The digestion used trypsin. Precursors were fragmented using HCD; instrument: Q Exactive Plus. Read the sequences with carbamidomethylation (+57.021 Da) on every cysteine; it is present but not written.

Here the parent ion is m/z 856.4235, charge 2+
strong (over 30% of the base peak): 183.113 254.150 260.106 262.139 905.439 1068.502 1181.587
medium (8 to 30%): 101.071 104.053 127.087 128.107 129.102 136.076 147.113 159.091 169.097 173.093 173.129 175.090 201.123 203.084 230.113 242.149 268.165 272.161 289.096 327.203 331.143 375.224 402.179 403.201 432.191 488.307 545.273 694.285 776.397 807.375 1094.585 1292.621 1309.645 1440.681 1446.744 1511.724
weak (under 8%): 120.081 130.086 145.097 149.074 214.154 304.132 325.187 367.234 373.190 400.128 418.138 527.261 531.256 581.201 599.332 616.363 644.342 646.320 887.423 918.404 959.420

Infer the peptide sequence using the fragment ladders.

Neutral mass 1710.832 Da (precursor m/z 856.4235, 2+).

y series, read from the C-terminus, beginning at water plus a proton (19.018):
y1 147.113: +128.095 = K
y2 262.139: +115.026 = D
y3 375.224: +113.085 = L/I
y4 488.307: +113.083 = L/I
y5 616.363: +128.056 = Q
y6 776.397: +160.034 = C(+57.02)
y7 905.439: +129.042 = E
y8 1068.502: +163.063 = Y
y9 1181.587: +113.085 = L/I
y10 1309.645: +128.058 = Q
y11 1440.681: +131.036 = M
y12 1511.724: +71.043 = A
The gap from the last y ion to the whole peptide (MH+) is 200.12, which corresponds to possibly L/I + S, or T + V (order not shown)

b series, N-terminal residue first, counted from a proton (1.007):
b2 201.123: +200.116 = possibly L/I + S, or T + V (order not shown)
b3 272.161: +71.038 = A
b4 403.201: +131.040 = M
b5 531.256: +128.055 = Q
b6 644.342: +113.086 = L/I

So far the sequence reads [200.116]AMQLYECQLLDK, with masses in place of the unread parts. Leu and Ile weigh the same, so both are written L.

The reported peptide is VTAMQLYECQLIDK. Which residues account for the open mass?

Gap 200.116 -> VT (200.116)
The whole peptide comes to 1710.832 Da, against 1710.832 measured.

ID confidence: 0.99
Assignments:
101.071	imm. Q
104.053	imm. M
129.102	y1-H2O
130.086	y1-NH3
136.076	imm. Y
145.097	int TA-CO
147.113	y1
173.093	int TA
173.129	a2
175.090	int AM-CO
183.113	b2-H2O
201.123	b2
203.084	int AM
214.154	int QL-CO
242.149	int QL
254.150	b3-H2O
260.106	int MQ
262.139	y2
272.161	b3
289.096	int CQ
304.132	int TAM
331.143	int AMQ
373.190	int MQL
375.224	y3
400.128	int ECQ-H2O
402.179	int CQL
403.201	b4
418.138	int ECQ
432.191	int TAMQ
488.307	y4
531.256	b5
581.201	int YECQ
616.363	y5
644.342	b6
646.320	y10-H2O^2
776.397	y6
887.423	y7-H2O
905.439	y7
1068.502	y8
1181.587	y9
1292.621	y10-NH3
1309.645	y10
1440.681	y11
1511.724	y12